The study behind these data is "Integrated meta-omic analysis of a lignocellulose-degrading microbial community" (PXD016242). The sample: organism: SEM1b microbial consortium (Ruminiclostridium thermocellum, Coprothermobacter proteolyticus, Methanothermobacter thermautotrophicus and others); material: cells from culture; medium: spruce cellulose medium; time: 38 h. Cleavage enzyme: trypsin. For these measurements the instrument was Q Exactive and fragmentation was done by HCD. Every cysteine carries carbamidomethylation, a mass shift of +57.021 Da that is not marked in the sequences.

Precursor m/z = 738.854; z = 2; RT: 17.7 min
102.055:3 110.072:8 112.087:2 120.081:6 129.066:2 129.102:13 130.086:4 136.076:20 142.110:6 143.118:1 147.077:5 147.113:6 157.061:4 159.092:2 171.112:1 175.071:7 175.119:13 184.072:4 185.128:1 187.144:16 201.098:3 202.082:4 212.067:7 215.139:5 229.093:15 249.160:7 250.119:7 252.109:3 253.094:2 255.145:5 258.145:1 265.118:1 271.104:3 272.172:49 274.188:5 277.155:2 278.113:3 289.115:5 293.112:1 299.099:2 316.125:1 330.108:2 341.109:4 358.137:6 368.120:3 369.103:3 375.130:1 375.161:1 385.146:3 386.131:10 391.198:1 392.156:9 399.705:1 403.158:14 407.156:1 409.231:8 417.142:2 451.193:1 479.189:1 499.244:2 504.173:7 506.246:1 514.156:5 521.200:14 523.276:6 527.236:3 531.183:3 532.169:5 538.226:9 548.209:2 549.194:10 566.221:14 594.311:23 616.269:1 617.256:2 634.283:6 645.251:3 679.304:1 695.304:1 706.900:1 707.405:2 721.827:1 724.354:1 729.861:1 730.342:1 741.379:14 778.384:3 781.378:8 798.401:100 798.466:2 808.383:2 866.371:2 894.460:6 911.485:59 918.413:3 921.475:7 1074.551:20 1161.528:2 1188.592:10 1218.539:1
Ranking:
- SSNNYLGFANHPR (prob. 0.99)
Modified residues: none
Theoretical neutral mass: 1475.6906 Da
Intensity explained: 74%
Precursor neutral mass: 1475.693 Da
Cleavage: one end was not made by the enzyme
Annotated peaks:
- immonium H, 110.072
- immonium R-NH3, 112.087
- immonium F, 120.081
- immonium Y, 136.076
- int. LG-CO, 143.118
- a2+, 147.077
- b2-H2O+, 157.061
- int. LG, 171.112
- b2+, 175.071
- y1+, 175.119
- int. SN-H2O, 184.072
- int. NN-CO, 201.098
- int. SN, 202.082
- int. NN, 229.093
- int. YL-CO, 249.160
- int. NY-CO, 250.119
- int. NH, 252.109
- y2-NH3+, 255.145
- b3-H2O+, 271.104
- y2+, 272.172
- int. YL, 277.155
- int. NY, 278.113
- b3+, 289.115
- int. SNN, 316.125
- a4+, 375.161
- b4-H2O+, 385.146
- b4-NH3+, 386.131
- int. NYL, 391.198
- int. NNY, 392.156
- y7++, 399.705
- b4+, 403.158
- y3+, 409.231
- int. SNNY, 479.189
- y4-NH3+, 506.246
- y4+, 523.276
- a5+, 538.226
- b5-H2O+, 548.209
- b5-NH3+, 549.194
- b5+, 566.221
- y5+, 594.311
- b6+, 679.304
- y6-NH3+, 724.354
- precursor-NH3++, 730.342
- y6+, 741.379
- y7-NH3+, 781.378
- y7+, 798.401
- b8-NH3+, 866.371
- y8-NH3+, 894.460
- y8+, 911.485
- y9+, 1074.551
- y10+, 1188.592